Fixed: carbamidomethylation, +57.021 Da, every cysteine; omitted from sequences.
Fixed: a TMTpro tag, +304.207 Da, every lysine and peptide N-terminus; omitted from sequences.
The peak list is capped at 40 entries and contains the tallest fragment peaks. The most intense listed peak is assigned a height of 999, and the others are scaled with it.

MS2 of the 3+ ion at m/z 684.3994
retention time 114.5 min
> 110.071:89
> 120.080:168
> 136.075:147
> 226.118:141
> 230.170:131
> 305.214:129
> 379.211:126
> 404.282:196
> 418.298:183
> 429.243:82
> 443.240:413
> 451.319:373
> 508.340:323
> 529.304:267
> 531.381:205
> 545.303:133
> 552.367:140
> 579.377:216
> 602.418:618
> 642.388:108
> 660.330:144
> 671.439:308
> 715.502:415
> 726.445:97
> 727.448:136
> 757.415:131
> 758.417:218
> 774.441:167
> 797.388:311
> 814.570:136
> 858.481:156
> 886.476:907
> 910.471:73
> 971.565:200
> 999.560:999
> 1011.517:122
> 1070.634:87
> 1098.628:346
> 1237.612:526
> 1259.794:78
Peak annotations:
545.303: y4
660.330: y5
797.388: y6
910.471: y7
1011.517: y8
1237.612: y10
418.298: b1
531.381: b2
602.418: b3
715.502: b4
814.570: b5
110.071: immonium H
305.214: cleaved tag
Suggested sequence: ILALVPETIHDELQR (confident)
Modified residues: only the fixed ones
Theoretical neutral mass: 2050.1747 Da
Precursor error: +0.8 ppm
Explained intensity: 32%
Protein: DNA primase small subunit (Prim1, P20664)
Residues: 243-257
Neutral mass: 2050.176 Da
Order not fixed by the main ion series: P6-E7, E12-R15
Probably mixed in: SHIDQLVLIFAGK, 3+, precursor 683.75. Ions: y1 451.319, y2 508.340, b2 529.304, y3 579.377, b3 642.388, y4 726.445, b4 757.415

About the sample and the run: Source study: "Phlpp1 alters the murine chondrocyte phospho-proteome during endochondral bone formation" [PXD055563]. The sample was sourced from Mus musculus. Sample details: material: chondrocytes; extract: total protein (unenriched); fraction: 11. Digestion protease: trypsin. What were the spectra measured on? Orbitrap Fusion Lumos.